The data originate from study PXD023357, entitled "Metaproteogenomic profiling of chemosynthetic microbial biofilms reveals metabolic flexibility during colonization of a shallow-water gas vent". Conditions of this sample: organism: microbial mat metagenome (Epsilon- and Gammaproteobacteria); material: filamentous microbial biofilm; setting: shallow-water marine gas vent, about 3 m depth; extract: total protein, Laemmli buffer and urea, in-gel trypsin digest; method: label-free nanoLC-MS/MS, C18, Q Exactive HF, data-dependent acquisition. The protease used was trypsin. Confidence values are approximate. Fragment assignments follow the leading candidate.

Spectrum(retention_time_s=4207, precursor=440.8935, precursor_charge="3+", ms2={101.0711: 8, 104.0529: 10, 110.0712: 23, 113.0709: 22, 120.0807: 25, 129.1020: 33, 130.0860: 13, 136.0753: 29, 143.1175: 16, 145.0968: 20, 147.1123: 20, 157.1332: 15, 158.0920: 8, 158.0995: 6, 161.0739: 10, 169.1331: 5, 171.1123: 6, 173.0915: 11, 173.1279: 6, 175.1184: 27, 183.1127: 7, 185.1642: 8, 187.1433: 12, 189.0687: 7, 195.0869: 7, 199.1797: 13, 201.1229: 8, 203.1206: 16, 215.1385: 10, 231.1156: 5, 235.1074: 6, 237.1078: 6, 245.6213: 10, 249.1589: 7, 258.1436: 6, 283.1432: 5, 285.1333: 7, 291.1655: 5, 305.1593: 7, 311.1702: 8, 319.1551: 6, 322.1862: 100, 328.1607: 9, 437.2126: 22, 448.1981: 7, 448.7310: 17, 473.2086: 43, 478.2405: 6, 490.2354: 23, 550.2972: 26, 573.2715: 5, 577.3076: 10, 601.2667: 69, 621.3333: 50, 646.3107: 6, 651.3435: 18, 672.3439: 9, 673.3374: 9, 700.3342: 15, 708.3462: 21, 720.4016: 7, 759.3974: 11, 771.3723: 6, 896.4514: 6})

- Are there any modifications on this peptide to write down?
  Negative.

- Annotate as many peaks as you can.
  y1 175.1184; y2 322.1862; y3 437.2126; y4 550.2972; y5 621.3333; y5++ 311.1702; y6 720.4016; b4 473.2086; b4++ 237.1078; b5 601.2667; b6 700.3342; b7 771.3723; y1-NH3 158.0920; y2-NH3 305.1593; a5 573.2715; a6 672.3439; internal VA-CO 143.1175; internal VA 171.1123; imm Q 101.0711; imm F 120.0807

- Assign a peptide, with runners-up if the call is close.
  SRNDQVALDFR, 99%

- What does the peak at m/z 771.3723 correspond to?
  What appears at m/z 771.3723 is b7, namely the first 7 residues (SRNDQVA), charge 1+.

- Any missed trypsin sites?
  The enzyme failed to cut after R2, giving a count of 1.

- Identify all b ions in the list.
  b4, b5, b6 and b7.

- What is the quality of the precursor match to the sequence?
  m/z (calc) = 440.8933; error = +0.3 ppm.